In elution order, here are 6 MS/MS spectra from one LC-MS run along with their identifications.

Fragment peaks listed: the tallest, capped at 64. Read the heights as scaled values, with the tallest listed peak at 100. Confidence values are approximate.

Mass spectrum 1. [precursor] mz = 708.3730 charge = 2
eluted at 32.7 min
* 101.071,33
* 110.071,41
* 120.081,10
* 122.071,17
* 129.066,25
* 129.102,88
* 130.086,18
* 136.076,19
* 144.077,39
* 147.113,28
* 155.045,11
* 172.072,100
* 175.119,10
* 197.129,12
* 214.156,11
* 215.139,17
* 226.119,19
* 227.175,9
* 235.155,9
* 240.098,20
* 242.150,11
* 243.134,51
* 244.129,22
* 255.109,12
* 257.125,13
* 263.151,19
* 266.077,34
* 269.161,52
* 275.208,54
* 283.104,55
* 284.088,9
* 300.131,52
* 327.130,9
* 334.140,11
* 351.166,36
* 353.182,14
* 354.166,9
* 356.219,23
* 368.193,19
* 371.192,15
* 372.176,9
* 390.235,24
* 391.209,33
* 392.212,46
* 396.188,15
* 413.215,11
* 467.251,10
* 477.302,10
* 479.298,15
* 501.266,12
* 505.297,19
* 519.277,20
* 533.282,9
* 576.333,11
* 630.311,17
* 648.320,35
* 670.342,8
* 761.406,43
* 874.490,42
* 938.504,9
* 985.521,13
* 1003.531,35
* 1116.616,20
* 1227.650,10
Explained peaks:
147.113	y1 +K
275.208	y2 +K
390.235	y3 +D
519.277	y4 +E
648.320	y5 +E
761.406	y6 +L
874.490	y7 +L
1003.531	y8 +E
1116.616	y9 +L
172.072	b1 +[Carbamyl]-Q
300.131	b2 +Q
413.215	b3 +L
129.102	y1-H2O
130.086	y1-NH3
501.266	y4-H2O
630.311	y5-H2O
985.521	y8-H2O
1227.650	y10-NH3
283.104	b2-NH3
396.188	b3-NH3
144.077	a1
214.156	QL-CO internal
215.139	LE-CO internal
227.175	LL internal
242.150	QL internal
243.134	LE internal
244.129	DK internal
353.182	QLE-H2O internal
354.166	LEE-H2O internal
356.219	LEL internal
371.192	QLE internal
372.176	LEE internal
101.071	imm Q
Shortlist: {"[Carbamyl]-QQLELLEEDKK": "99%"}
Modified residues: carbamylation on the N-terminus; Observed mass: 1414.731 Da

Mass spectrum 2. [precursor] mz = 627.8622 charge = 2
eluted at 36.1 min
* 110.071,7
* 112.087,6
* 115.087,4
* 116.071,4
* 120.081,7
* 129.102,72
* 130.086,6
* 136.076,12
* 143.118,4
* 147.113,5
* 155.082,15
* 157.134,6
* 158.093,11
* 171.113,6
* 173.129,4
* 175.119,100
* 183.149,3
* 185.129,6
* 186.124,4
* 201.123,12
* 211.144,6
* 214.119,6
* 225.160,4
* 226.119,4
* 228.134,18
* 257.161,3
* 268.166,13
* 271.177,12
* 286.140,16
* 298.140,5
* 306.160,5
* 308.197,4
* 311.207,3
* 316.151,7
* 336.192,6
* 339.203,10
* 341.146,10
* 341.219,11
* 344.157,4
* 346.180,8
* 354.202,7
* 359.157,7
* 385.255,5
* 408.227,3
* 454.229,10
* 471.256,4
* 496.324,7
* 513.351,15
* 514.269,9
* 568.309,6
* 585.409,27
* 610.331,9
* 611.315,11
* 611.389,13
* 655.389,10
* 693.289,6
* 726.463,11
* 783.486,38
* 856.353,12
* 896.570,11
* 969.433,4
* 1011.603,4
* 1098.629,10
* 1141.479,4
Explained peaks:
147.113	y1 +K
513.351	y4 +PLR
726.463	y7 +GGV
783.486	y8 +G
896.570	y9 +L
1011.603	y10 +D
1098.629	y11 +S
359.157	b3 +[Carbamyl]-ISD
130.086	y1-NH3
496.324	y4-NH3
226.119	b2-H2O
341.146	b3-H2O
454.229	b4-H2O
129.102	a1
214.119	GGV internal
228.134	LGG internal
286.140	DLG internal
298.140	SDL-H2O internal
316.151	SDL internal
112.087	imm R-NH3
Shortlist: {"[Carbamyl]-ISDLGGGVPLRK": "99%"}
Modified residues: carbamylation on the N-terminus; Observed mass: 1253.710 Da

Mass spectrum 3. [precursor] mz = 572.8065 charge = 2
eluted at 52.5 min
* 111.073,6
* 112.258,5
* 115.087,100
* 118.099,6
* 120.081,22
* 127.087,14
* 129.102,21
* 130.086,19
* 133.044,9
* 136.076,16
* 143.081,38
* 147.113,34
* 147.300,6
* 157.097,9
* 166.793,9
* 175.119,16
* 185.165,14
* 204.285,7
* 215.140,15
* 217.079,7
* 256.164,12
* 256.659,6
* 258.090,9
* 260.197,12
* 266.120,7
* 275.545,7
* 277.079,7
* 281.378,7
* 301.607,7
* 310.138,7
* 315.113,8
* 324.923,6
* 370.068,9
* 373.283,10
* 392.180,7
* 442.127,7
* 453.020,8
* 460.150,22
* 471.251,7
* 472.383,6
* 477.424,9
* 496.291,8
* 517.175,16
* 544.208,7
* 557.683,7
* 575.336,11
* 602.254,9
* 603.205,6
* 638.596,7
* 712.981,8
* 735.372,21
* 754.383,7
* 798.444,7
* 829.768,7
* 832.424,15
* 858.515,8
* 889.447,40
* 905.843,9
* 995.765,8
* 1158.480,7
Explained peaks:
147.113	y1 +K
260.197	y2 +L
373.283	y3 +I
575.336	y5 +SD
735.372	y6 +C[Carbamidomethyl]
832.424	y7 +P
889.447	y8 +G
143.081	b1 +[Carbamyl]-V
256.164	b2 +L
129.102	y1-H2O
130.086	y1-NH3
115.087	a1
258.090	PC[Carbamidomethyl] internal
315.113	GPC[Carbamidomethyl] internal
460.150	PC[Carbamidomethyl]SD internal
133.044	imm C(cam)
Shortlist: {"[Carbamyl]-VLGPC[Carbamidomethyl]SDILK": "99%"}
Modified residues: carbamylation on the N-terminus and carbamidomethylation on C5; Observed mass: 1143.598 Da

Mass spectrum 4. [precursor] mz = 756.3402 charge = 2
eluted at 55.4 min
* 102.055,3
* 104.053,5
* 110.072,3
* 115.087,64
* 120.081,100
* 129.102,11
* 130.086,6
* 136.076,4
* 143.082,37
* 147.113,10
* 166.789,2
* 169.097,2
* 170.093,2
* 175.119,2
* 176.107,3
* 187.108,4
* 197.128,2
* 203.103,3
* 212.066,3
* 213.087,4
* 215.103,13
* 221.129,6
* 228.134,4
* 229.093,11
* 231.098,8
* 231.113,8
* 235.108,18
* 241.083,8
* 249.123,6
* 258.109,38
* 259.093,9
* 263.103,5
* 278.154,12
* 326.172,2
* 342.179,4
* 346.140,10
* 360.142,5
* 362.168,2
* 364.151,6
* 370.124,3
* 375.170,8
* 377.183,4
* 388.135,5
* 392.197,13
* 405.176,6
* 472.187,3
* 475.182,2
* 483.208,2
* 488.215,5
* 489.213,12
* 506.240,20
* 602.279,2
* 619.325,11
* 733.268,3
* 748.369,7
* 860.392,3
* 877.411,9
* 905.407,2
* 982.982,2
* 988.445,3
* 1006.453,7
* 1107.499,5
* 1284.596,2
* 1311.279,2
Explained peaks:
147.113	y1 +K
278.154	y2 +M
392.197	y3 +N
506.240	y4 +N
619.325	y5 +I
748.369	y6 +E
877.411	y7 +E
1107.499	y9 +TE
143.082	b1 +[Carbamyl]-V
258.109	b2 +D
405.176	b3 +F
129.102	y1-H2O
130.086	y1-NH3
375.170	y3-NH3
489.213	y4-NH3
860.392	y7-NH3
488.215	b4-H2O
115.087	a1
377.183	a3
203.103	TE-CO internal
213.087	TE-H2O internal
221.129	FT-CO internal
228.134	IN internal
229.093	NN internal
231.098	TE internal
231.113	FT-H2O internal
235.108	DF-CO internal
241.083	EE-H2O internal
249.123	FT internal
259.093	EE internal
263.103	DF internal
342.179	INN internal
346.140	DFT-H2O internal
360.142	TEE internal
364.151	DFT internal
370.124	EEE-H2O internal
388.135	EEE internal
102.055	imm E
104.053	imm M
120.081	imm F
Shortlist: {"[Carbamyl]-VDFTEEEINNMK": "99%"}
Modified residues: carbamylation on the N-terminus; Observed mass: 1510.666 Da

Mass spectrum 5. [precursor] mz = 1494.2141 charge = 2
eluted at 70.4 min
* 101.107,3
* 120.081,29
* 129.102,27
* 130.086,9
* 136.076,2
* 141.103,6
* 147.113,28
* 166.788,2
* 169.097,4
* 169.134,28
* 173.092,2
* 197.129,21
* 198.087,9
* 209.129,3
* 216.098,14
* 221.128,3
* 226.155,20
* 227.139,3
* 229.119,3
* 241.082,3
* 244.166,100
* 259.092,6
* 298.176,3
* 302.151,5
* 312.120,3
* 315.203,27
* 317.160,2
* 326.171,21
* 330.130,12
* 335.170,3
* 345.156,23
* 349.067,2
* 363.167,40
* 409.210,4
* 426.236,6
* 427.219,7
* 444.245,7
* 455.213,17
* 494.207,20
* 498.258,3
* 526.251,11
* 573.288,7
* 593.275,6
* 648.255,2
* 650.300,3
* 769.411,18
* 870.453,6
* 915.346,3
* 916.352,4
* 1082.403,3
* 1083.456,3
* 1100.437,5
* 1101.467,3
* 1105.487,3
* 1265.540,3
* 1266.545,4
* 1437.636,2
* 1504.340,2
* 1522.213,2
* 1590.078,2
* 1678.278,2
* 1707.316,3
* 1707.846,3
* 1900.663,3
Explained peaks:
147.113	y1 +K
244.166	y2 +P
315.203	y3 +A
444.245	y4 +E
573.288	y5 +E
769.411	y7 +PV
870.453	y8 +T
216.098	b2 +[Carbamyl]-AT
363.167	b3 +F
494.207	b4 +M
593.275	b5 +V
650.300	b6 +G
129.102	y1-H2O
130.086	y1-NH3
226.155	y2-H2O
227.139	y2-NH3
298.176	y3-NH3
426.236	y4-H2O
427.219	y4-NH3
198.087	b2-H2O
345.156	b3-H2O
335.170	a3
141.103	AP-CO internal
169.097	AP internal
169.134	PV-CO internal
197.129	PV internal
229.119	VE internal
241.082	EE-H2O internal
259.092	EE internal
312.120	EEA-H2O internal
326.171	PVE internal
330.130	EEA internal
455.213	PVEE internal
526.251	PVEEA internal
648.255	PEEYE internal
101.107	imm K
120.081	imm F
136.076	imm Y
Shortlist: {"[Carbamyl]-ATFMVGSYGPRPEEYEFLTPVEEAPK": "90%"}
Modified residues: carbamylation on the N-terminus; Observed mass: 2986.414 Da

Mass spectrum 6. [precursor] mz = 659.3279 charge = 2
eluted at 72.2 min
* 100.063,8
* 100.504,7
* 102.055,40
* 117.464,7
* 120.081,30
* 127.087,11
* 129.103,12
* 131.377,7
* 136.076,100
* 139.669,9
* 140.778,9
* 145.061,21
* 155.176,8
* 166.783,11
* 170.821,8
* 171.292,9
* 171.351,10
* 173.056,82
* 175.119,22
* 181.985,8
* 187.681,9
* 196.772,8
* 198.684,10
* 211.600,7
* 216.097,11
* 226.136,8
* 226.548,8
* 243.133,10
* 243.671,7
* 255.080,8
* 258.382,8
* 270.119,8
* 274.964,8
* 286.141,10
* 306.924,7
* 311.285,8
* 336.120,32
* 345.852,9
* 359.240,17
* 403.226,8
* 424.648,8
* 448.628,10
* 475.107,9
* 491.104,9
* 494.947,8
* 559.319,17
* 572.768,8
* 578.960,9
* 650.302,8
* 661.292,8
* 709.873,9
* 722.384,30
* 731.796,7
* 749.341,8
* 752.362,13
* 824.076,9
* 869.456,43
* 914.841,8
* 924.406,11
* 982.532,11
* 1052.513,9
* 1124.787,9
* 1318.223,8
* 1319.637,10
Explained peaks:
175.119	y1 +R
359.240	y3 +AL
559.319	y5 +AE
722.384	y6 +Y
869.456	y7 +F
982.532	y8 +L
173.056	b1 +[Carbamyl]-E
336.120	b2 +Y
145.061	a1
102.055	imm E
120.081	imm F
136.076	imm Y
Shortlist: {"[Carbamyl]-EYLFYAEALR": "99%"}
Modified residues: carbamylation on the N-terminus; Observed mass: 1316.641 Da

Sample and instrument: organism=Homo sapiens. Digestion protease: trypsin. Fragmentation technique: HCD.